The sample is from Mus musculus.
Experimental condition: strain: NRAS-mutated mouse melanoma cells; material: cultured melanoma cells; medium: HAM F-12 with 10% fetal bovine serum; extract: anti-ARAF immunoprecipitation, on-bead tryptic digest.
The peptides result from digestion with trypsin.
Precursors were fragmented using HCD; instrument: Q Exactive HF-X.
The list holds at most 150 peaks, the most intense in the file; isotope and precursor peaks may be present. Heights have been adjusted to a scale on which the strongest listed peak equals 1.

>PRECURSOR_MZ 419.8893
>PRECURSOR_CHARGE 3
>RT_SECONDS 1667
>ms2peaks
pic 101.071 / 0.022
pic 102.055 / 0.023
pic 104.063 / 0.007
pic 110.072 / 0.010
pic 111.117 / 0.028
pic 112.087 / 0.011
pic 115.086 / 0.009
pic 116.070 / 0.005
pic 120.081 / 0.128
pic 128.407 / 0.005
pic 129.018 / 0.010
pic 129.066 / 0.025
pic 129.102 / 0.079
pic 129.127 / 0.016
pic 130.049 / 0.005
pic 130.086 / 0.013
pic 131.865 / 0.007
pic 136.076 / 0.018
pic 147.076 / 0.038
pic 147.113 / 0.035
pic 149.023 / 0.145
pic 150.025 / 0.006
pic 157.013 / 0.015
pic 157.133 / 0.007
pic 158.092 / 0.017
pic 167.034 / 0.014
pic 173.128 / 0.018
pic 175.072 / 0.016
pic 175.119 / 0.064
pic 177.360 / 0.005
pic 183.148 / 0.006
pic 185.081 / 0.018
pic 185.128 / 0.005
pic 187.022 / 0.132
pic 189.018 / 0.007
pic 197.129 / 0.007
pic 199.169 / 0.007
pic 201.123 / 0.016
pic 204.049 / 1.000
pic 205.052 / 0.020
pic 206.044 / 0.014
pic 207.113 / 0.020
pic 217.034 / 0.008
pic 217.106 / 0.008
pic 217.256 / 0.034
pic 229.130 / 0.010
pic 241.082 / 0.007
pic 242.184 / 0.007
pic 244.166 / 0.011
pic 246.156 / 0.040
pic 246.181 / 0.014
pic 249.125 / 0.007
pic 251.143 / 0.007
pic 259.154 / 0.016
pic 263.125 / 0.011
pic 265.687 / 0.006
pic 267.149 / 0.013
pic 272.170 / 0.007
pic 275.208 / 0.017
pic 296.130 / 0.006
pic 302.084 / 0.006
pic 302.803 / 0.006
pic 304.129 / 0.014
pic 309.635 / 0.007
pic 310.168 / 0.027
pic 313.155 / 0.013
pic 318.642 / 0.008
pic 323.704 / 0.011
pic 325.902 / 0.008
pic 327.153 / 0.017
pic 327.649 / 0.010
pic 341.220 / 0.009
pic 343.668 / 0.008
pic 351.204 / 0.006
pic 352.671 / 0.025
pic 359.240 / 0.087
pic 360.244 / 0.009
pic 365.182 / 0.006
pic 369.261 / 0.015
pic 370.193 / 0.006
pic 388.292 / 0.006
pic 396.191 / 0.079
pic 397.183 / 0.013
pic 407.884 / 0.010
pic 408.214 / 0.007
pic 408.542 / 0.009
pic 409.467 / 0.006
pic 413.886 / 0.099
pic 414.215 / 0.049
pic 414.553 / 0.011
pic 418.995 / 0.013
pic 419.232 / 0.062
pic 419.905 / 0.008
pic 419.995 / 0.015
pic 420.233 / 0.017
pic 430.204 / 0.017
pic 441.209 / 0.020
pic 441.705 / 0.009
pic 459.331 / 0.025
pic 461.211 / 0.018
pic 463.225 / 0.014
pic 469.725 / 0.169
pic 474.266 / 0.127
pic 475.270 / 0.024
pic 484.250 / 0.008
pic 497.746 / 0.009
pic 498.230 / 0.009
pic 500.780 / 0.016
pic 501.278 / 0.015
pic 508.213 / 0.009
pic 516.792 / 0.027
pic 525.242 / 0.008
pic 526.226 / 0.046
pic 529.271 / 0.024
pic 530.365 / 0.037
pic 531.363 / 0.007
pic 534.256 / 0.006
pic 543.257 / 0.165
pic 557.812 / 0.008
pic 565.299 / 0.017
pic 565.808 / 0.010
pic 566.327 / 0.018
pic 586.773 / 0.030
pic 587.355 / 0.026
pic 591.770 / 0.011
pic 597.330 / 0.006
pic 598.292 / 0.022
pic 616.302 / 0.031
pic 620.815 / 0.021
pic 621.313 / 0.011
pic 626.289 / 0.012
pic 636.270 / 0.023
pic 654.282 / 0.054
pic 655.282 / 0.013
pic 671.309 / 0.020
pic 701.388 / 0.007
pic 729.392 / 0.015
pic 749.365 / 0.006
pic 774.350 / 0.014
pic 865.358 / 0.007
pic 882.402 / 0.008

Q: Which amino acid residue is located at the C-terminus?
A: R, arginine.

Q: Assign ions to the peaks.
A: 175.12 = y1, 246.16 = y2, 359.24 = y3, 474.27 = y4, 587.36 = y5, 500.78 = y8^2+, 565.30 = y9^2+, 543.26 = b4, 671.31 = b5, 158.09 = y1-17, 229.13 = y2-17, 241.08 = b2-17, 397.18 = b3-17, 525.24 = b4-18, 526.23 = b4-17, 263.13 = b4-18^2+, 654.28 = b5-17, 327.15 = b5-18^2+, 327.65 = b5-17^2+, 882.40 = b7-17, 441.21 = b7-18^2+, 497.75 = b8-18^2+, 101.07 = a1, 413.89 = precursor-18^3+, 102.06 = immonium E, 112.09 = immonium R-17, 360.24 = y3 isotope, 475.27 = y4 isotope, 501.28 = y8^2+ isotope, 655.28 = b5-17 isotope

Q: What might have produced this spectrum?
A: QEREQIDLAR
Confidence: 99%
Another precursor seems to contribute: ERSGVSLAALKK [z=3] - 147.11 = y1, 275.21 = y2, 388.29 = y3, 430.20 = b4, 459.33 = y4, 529.27 = b5, 530.37 = y5, 616.30 = b6, 729.39 = b7